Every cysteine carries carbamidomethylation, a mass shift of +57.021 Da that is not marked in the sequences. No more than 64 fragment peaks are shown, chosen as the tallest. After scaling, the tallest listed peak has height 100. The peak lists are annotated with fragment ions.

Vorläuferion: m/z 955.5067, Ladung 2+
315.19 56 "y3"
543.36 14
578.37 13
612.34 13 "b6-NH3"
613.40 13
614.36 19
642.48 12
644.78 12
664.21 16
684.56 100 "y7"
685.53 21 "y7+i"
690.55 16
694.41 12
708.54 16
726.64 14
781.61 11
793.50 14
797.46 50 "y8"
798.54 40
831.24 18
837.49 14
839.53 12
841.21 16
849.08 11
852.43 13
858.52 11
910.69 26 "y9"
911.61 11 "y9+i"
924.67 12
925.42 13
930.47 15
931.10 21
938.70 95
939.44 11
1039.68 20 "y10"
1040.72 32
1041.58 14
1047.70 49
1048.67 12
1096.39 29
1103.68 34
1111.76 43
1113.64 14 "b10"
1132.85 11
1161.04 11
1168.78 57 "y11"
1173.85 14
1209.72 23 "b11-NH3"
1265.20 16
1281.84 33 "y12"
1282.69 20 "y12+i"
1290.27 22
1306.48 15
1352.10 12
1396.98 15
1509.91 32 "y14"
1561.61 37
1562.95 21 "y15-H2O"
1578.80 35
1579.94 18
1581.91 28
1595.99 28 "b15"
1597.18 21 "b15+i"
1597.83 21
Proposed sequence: TNNANNLEELIANALPAK
Confidence: 0.99
PTMs: none; Calculated mass: 1908.9905 Da; Mass error: +4.4 ppm; Organism: Acanthamoeba castellanii; Order not shown by the fragments: T1-A4, A12-L15, P16-K18

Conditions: Organism(s): Acanthamoeba castellanii. The study characterises extracellular vesicles released by the free-living amoeba Acanthamoeba castellanii and tests their effects on host cells. Vesicles purified from culture supernatant were profiled by label-free LC-MS/MS proteomics in a single run. Sample conditions: strain: ATCC 30010; material: extracellular vesicles from culture supernatant; medium: PYG medium (proteose peptone yeast extract glucose); extract: exosome-like vesicle protein, trypsin digest, desalted. The proteins were cleaved with trypsin. Instrument = LTQ Orbitrap; fragmentation = CID. Fragment masses are of low resolution, good to about 0.5 m/z.